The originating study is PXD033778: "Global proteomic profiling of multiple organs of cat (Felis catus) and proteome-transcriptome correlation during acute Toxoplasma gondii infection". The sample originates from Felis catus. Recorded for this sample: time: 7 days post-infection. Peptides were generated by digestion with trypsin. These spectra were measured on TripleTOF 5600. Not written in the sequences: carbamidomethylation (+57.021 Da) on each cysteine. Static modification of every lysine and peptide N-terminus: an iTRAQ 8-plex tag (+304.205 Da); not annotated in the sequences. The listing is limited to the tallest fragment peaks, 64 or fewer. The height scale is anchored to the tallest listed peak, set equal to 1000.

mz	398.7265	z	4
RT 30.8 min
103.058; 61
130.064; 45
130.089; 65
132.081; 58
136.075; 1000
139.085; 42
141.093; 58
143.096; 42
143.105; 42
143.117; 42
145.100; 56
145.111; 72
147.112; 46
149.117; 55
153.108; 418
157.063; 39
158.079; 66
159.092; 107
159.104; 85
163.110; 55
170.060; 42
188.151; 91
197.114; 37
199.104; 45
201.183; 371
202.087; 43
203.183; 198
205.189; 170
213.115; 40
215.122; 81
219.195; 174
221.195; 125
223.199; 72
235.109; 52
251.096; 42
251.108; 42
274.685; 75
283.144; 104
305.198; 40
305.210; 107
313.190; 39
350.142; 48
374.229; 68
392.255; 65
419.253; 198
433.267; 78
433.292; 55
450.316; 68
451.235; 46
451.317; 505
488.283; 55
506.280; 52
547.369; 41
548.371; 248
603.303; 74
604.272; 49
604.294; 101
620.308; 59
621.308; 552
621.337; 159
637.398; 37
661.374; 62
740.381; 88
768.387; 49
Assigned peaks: 451.32 y1 +K | 548.37 y2 +P | 274.69 y2++ | 419.25 b1 +N | 506.28 b2 +S | 621.31 b3 +D | 768.39 b4 +F | 488.28 b2-H2O | 603.30 b3-H2O | 604.29 b3-NH3 | 740.38 a4 | 136.08 immonium Y | 305.21 cleaved tag
Match: NSDFYIPK
Chance of being right: 99%
PTMs: only the fixed ones
Precursor mass error: -6.2 ppm
Intensity explained: 43%
Residues whose order the peaks leave open: Y5-I6